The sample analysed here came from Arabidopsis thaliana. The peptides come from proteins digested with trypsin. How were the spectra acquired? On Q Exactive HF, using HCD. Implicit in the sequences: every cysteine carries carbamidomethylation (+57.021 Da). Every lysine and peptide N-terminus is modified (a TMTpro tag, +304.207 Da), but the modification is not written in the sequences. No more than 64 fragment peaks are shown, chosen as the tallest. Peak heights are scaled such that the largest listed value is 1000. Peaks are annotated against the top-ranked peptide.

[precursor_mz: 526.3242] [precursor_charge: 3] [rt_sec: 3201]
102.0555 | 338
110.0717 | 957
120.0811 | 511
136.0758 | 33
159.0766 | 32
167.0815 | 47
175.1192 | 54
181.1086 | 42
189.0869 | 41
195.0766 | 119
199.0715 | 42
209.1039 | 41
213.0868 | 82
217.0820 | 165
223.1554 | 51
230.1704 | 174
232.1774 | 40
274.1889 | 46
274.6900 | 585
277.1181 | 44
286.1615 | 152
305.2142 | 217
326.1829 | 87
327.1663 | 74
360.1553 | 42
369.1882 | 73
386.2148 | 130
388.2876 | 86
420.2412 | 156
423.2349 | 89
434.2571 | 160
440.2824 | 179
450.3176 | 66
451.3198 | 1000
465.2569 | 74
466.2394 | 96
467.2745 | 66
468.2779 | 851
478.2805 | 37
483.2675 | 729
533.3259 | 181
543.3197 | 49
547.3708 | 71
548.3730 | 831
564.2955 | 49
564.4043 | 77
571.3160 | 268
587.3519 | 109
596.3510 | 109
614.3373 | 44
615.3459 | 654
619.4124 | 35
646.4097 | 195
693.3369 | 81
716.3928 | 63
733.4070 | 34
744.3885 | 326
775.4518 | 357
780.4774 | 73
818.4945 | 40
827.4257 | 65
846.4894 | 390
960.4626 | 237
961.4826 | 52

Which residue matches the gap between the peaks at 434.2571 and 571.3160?
Taking the difference yields 137.0589, in agreement with histidine (H), residue mass 137.0589.

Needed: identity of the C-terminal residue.
K, lysine.

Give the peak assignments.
[(451.32, "y1 +K"), (564.40, "y2 +L"), (780.48, "y4 +SE"), (434.26, "b1 +E"), (571.32, "b2 +H"), (286.16, "b2^2"), (274.19, "y2-NH3^2"), (543.32, "a2"), (102.06, "immonium E"), (110.07, "immonium H"), (305.21, "cleaved tag")]

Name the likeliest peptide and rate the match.
1) EHIISELK [very strong, 98%]
Probably co-isolated: DLLEAHIPPGGR, charge 3, m/z 526.97; its peaks: y1 175.12, y4 386.21, y5 483.27, b2 533.33, y6 596.35, b3 646.41, y7 733.41, b4 775.45, b5 846.49